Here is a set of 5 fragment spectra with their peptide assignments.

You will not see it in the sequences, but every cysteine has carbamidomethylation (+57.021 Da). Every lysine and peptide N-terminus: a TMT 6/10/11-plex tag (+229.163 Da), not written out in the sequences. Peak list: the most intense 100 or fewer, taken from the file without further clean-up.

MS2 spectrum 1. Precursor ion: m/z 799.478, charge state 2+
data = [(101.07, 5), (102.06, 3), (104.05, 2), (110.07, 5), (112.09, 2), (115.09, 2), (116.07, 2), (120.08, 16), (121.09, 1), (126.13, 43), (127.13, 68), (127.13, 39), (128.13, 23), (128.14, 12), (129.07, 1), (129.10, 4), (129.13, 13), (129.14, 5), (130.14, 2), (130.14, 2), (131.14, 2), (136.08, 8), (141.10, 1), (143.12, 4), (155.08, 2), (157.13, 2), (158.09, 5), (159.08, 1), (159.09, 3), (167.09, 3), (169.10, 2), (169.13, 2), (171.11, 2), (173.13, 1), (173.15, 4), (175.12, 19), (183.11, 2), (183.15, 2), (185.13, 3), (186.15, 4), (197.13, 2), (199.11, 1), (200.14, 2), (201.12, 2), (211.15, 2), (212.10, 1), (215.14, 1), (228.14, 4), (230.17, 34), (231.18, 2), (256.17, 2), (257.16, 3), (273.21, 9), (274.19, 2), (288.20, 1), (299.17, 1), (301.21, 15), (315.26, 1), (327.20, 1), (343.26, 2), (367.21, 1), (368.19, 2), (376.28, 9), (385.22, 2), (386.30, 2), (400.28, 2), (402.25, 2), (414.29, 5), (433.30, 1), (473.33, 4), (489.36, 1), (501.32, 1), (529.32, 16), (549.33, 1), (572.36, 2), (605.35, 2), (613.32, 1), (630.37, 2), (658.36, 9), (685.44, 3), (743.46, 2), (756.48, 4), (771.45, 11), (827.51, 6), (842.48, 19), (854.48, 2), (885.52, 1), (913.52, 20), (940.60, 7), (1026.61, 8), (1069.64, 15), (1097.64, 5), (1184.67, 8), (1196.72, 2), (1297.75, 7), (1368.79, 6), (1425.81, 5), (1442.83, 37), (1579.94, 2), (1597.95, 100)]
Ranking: {"ALDELAALAVQVR": "high"}
Mods: only the fixed ones; Formula: C68[13C]4H125N18[15N]O21; Matched intensity: 76%; Stretches of unproven order: none
Matched peaks:
imm(Q)	101.07
imm(E)	102.06
imm(R-NH3)	112.09
reporter	126.13
reporter	127.13
reporter	127.13
reporter	128.13
reporter	128.14
reporter	129.13
reporter	129.14
reporter	130.14
reporter	130.14
reporter	131.14
y1-NH3	158.09
y1	175.12
intact tag	230.17
intact tag iso1	231.18
internal-LAA	256.17
y2-NH3	257.16
a1	273.21
y2	274.19
internal-AVQ	299.17
b1	301.21
internal-VQV	327.20
y3-NH3	385.22
a2	386.30
y3	402.25
b2	414.29
y4	501.32
b3	529.32
y5	572.36
a4	630.37
b4	658.36
y6	685.44
a5	743.46
y7	756.48
b5	771.45
y8	827.51
b6	842.48
b7	913.52
y9	940.60
b8	1026.61
y10	1069.64
b9	1097.64
y11	1184.67
b10	1196.72
y12	1297.75
precursor	1597.95

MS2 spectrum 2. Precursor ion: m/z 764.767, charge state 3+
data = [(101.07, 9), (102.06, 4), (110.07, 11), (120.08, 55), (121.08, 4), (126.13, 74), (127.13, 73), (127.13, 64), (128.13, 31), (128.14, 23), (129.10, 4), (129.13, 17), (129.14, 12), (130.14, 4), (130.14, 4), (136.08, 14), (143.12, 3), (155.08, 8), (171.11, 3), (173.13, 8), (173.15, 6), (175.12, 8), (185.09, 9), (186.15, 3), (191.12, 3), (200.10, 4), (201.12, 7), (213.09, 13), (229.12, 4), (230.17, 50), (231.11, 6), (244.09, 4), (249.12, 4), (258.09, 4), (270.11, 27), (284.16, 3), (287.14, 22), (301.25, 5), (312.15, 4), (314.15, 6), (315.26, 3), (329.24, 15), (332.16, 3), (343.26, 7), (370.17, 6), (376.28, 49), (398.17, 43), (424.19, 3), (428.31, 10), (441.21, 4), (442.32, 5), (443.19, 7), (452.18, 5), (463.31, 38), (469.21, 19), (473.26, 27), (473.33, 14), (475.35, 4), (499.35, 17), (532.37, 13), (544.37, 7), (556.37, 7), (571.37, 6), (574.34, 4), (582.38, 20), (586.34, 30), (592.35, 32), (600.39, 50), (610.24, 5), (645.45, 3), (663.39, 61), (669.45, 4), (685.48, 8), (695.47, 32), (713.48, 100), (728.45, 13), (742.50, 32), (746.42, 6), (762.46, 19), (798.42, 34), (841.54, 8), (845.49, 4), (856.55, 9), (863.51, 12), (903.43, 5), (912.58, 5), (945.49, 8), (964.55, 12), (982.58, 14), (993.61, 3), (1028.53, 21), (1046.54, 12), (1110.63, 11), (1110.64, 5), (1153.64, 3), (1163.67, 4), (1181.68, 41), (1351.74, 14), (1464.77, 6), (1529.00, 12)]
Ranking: {"VVATIPGDQAFTTVAESK": "high"}
Mods: only the fixed ones; Formula: C97[13C]8H172N22[15N]2O32; Matched intensity: 70%; Stretches of unproven order: P6-D8
Matched peaks:
imm(Q)	101.07
imm(E)	102.06
imm(F)	120.08
imm(F) iso1	121.08
reporter	126.13
reporter	127.13
reporter	127.13
reporter	128.13
reporter	128.14
reporter	129.13
reporter	129.14
reporter	130.14
reporter	130.14
internal-VA-CO	143.12
internal-PG	155.08
internal-VA	171.11
internal-TV-CO	173.13
internal-QA	200.10
internal-TV	201.12
intact tag	230.17
internal-FT-H2O	231.11
internal-DQ	244.09
internal-FT	249.12
internal-PGD	270.11
a1	301.25
b1	329.24
y1	376.28
internal-PGDQ	398.17
b2	428.31
y2	463.31
internal-PGDQA	469.21
b3	499.35
y3-H2O	574.34
b4-H2O	582.38
y3	592.35
b4	600.39
y4	663.39
a5	685.48
b5-H2O	695.47
b5	713.48
y5	762.46
y6-H2O	845.49
y6	863.51
y7	964.55
b8	982.58
b9	1110.64
b10-H2O	1163.67
b10	1181.68
y12-H2O	1464.77

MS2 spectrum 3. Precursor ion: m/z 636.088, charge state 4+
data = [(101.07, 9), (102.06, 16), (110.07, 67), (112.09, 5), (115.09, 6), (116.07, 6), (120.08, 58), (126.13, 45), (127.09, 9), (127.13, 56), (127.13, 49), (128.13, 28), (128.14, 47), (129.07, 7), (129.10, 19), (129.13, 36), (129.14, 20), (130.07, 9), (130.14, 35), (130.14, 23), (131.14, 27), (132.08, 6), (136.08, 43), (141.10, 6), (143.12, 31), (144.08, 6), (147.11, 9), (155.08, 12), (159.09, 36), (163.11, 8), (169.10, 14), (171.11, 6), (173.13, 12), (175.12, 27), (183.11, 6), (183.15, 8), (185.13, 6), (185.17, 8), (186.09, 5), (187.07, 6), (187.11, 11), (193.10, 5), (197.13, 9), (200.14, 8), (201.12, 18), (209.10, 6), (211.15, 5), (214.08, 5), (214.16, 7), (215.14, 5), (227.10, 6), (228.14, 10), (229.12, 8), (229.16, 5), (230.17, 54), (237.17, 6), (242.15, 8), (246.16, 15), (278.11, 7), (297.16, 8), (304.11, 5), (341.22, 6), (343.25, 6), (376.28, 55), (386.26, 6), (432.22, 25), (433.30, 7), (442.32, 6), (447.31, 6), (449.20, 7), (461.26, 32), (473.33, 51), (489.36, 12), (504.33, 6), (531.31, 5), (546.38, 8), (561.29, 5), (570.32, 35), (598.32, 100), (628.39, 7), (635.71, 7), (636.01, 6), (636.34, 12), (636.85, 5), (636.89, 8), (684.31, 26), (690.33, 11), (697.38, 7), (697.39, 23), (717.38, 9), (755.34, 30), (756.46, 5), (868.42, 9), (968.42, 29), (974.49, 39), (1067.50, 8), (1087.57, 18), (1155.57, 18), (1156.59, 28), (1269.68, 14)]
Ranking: {"SSGHVYNLSLVSSLIAHDGEAR": "high"}
Mods: only the fixed ones; Formula: C107[13C]4H178N31[15N]O36; Matched intensity: 56%; Stretches of unproven order: S1-G3, S9-V11, S12-L14, H17-D18, G19-E20
Matched peaks:
imm(E)	102.06
imm(H)	110.07
imm(R-NH3)	112.09
reporter	126.13
reporter	127.13
reporter	127.13
reporter	128.13
reporter	128.14
reporter	129.13
reporter	129.14
reporter	130.14
reporter	130.14
reporter	131.14
imm(Y)	136.08
y1	175.12
intact tag	230.17
y2	246.16
y4	432.22
b3	461.26
y16^3	561.29
a4	570.32
b4	598.32
y6	684.31
b5	697.38
y7	755.34
y8	868.42
b7	974.49
b8	1087.57
y11	1155.57
b9-H2O	1156.59
b10-H2O	1269.68

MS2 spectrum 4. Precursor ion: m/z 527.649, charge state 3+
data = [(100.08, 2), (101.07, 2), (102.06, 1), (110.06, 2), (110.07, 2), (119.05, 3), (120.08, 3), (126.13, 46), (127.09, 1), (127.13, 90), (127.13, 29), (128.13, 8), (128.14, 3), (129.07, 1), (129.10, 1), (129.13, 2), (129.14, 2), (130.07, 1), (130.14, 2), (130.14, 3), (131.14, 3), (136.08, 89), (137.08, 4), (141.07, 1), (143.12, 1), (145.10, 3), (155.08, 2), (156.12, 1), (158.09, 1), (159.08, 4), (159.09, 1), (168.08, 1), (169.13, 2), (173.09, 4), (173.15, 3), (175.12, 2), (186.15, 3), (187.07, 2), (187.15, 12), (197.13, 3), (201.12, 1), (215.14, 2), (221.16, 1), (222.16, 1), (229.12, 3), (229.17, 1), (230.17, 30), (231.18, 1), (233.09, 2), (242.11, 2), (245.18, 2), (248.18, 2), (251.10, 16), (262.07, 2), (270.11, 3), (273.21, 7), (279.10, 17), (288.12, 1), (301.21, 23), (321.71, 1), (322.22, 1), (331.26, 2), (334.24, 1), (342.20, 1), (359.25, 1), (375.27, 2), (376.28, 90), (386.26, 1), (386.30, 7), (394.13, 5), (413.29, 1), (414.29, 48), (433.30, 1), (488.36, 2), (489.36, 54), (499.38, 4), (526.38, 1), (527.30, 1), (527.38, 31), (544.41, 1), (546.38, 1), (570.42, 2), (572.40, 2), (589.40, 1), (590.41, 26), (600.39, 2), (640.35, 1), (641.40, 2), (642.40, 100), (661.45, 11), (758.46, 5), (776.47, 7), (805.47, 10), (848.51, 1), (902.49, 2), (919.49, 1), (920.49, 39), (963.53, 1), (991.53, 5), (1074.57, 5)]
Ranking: {"ALIDYDATLK": "high"}
Mods: only the fixed ones; Formula: C67[13C]8H123N13[15N]2O21; Matched intensity: 89%; Stretches of unproven order: I3-D4
Matched peaks:
reporter	126.13
reporter	127.13
reporter	127.13
reporter	128.13
reporter	128.14
reporter	129.13
reporter	129.14
reporter	130.14
reporter	130.14
reporter	131.14
imm(Y)	136.08
imm(Y) iso1	137.08
internal-AT-CO	145.10
internal-AT-H2O	155.08
internal-DA-CO	159.08
internal-AT	173.09
internal-DA	187.07
internal-TL-CO	187.15
internal-TL-H2O	197.13
internal-ID-CO	201.12
internal-TL	215.14
internal-ID	229.12
intact tag	230.17
intact tag iso1	231.18
y2^2	245.18
internal-DY-CO	251.10
internal-DAT-H2O	270.11
a1	273.21
internal-DY	279.10
internal-DAT	288.12
b1	301.21
y4-H2O^2	322.22
internal-LID	342.20
y1-NH3	359.25
y1	376.28
a2	386.30
internal-DYD	394.13
b2	414.29
y2	489.36
a3	499.38
y3-H2O	572.40
y3	590.41
b4	642.40
y4	661.45
y5-H2O	758.46
y5	776.47
b5	805.47
b6-H2O	902.49
b6	920.49
a7	963.53
b7	991.53
b8-H2O	1074.57

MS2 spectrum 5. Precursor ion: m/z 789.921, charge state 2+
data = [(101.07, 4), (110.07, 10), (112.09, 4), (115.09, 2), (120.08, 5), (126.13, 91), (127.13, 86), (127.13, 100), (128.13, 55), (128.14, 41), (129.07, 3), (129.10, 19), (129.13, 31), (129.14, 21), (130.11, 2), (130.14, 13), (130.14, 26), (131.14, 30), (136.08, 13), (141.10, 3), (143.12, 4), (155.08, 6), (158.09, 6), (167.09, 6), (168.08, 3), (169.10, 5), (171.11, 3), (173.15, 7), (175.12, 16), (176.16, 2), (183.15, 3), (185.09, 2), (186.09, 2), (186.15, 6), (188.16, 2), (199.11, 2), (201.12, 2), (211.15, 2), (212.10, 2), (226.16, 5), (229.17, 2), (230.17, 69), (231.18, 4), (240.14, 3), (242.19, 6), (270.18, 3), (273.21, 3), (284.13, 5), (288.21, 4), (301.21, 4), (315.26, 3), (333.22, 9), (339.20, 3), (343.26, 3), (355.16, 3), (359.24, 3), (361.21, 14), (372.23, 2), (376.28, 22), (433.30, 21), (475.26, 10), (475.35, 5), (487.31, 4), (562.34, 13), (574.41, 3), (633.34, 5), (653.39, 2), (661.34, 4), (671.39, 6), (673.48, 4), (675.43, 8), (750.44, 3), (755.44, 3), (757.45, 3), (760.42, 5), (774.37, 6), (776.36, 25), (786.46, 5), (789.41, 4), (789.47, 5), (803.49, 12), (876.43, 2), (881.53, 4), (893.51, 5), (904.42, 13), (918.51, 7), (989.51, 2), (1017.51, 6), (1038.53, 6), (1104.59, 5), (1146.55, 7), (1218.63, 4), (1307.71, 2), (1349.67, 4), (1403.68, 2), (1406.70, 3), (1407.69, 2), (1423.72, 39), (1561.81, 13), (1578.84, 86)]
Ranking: {"MNWDQIEGK": "high"}
Mods: only the fixed ones; Formula: C64[13C]8H113N15[15N]2O20S; Matched intensity: 72%; Stretches of unproven order: none
Matched peaks:
imm(Q)	101.07
reporter	126.13
reporter	127.13
reporter	127.13
reporter	128.13
reporter	128.14
reporter	129.13
reporter	129.14
reporter	130.14
reporter	130.14
reporter	131.14
intact tag	230.17
intact tag iso1	231.18
a1	333.22
b1	361.21
y1	376.28
y2	433.30
b2	475.26
y3	562.34
a3	633.34
b3	661.34
y4	675.43
b4	776.36
y5-NH3	786.46
y5	803.49
a5	876.43
b5	904.42
y6	918.51
a6	989.51
b6	1017.51
y7	1104.59
b7	1146.55
y8	1218.63
precursor	1578.84

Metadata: Sample origin: Cupriavidus necator H16. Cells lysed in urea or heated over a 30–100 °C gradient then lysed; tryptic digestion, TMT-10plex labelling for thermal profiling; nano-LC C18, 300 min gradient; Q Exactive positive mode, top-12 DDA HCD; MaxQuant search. Proteins were cut into peptides with trypsin. MS/MS acquired on Q Exactive. Processing: isotope clusters collapsed and converted to charge 1; other peaks left as measured.